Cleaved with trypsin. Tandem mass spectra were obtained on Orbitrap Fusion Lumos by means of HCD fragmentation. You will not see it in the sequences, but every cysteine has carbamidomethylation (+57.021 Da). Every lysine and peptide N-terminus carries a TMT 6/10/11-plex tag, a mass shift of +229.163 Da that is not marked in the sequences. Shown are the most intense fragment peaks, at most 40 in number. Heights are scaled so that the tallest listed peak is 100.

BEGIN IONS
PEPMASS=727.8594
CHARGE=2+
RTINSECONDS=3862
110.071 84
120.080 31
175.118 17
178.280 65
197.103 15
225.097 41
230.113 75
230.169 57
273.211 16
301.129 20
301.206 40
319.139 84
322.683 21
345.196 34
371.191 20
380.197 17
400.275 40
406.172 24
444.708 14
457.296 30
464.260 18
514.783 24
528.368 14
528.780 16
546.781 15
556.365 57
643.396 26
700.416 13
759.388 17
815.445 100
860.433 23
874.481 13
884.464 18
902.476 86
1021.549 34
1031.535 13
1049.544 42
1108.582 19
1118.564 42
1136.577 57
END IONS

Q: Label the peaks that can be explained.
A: 110.071 -> imm. H, 120.080 -> imm. F, 197.103 -> int. SH-CO, 225.097 -> int. SH, 230.169 -> whole tag, 273.211 -> a1, 301.129 -> y2-H2O, 301.206 -> b1, 319.139 -> y2, 400.275 -> b2, 406.172 -> y3, 457.296 -> b3, 528.368 -> a4, 556.365 -> b4, 643.396 -> b5, 700.416 -> b6, 815.445 -> b7, 874.481 -> a8, 884.464 -> b8-H2O, 902.476 -> b8, 1021.549 -> a9, 1031.535 -> b9-H2O, 1049.544 -> b9, 1108.582 -> a10, 1118.564 -> b10-H2O, 1136.577 -> b10

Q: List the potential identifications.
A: AVGVSGDSFSHY
Chance of being right: 0.99

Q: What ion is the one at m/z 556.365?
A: The peak at m/z 556.365 comes from b4, that is, the first 4 residues (AVGV), charge 1+.

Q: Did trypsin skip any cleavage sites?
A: Missed sites: 0.

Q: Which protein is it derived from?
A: C4a anaphylatoxin (LOC481722, A0A8P0PB17, Canis lupus), residues 647 to 658; it is shared, with other genes numbering 1.